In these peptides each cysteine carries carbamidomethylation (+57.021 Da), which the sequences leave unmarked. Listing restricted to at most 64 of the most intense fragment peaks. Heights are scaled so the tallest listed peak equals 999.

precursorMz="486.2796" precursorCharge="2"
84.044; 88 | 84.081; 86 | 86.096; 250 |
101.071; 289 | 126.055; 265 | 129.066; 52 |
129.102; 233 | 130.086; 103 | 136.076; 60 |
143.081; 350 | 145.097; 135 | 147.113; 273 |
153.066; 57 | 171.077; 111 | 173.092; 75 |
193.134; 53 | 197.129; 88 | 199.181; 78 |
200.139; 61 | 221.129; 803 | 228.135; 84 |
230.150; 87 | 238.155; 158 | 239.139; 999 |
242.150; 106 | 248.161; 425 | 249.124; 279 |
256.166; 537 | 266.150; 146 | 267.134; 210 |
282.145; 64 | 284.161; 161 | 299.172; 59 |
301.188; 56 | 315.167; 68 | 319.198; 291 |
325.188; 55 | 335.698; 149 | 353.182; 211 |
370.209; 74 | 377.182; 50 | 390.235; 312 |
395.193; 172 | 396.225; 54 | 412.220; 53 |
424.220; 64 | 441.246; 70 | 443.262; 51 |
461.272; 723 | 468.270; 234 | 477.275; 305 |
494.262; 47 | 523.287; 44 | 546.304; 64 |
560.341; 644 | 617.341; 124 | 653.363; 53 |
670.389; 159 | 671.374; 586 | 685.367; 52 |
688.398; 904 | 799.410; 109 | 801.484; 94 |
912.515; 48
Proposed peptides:
- (+42.01)-QIQVAAATK, probability 75%
- anything else, probability 25%
Matched peaks: 84.044 [imm Q-NH3] | 84.081 [imm K-NH3] | 86.096 [imm L/I] | 101.071 [imm Q] | 129.102 [y1-H2O+] | 130.086 [y1-NH3+] | 143.081 [a1+] | 145.097 [internal AT-CO] | 147.113 [y1+] | 171.077 [b1+] | 173.092 [internal AT] | 200.139 [internal QV-CO] | 228.135 [internal QV] | 230.150 [y2-H2O+] | 242.150 [internal IQ] | 248.161 [y2+] | 256.166 [a2+] | 266.150 [b2-H2O+] | 267.134 [b2-NH3+] | 284.161 [b2+] | 299.172 [internal QVA] | 301.188 [y3-H2O+] | 315.167 [internal AAAT] | 319.198 [y3+] | 335.698 [y7-H2O++] | 370.209 [internal QVAA] | 390.235 [y4+] | 395.193 [b3-NH3+] | 412.220 [b3+] | 443.262 [y5-H2O+] | 461.272 [y5+] | 477.275 [prec-H2O++] | 494.262 [b4-NH3+] | 560.341 [y6+] | 653.363 [b6+] | 670.389 [y7-H2O+] | 671.374 [y7-NH3+] | 688.398 [y7+] | 801.484 [y8+]

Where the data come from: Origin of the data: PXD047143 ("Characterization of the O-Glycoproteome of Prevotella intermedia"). Sample: Prevotella intermedia ATCC 25611 = DSM 20706. Cleaved with trypsin. Source instrument: Orbitrap Fusion Lumos.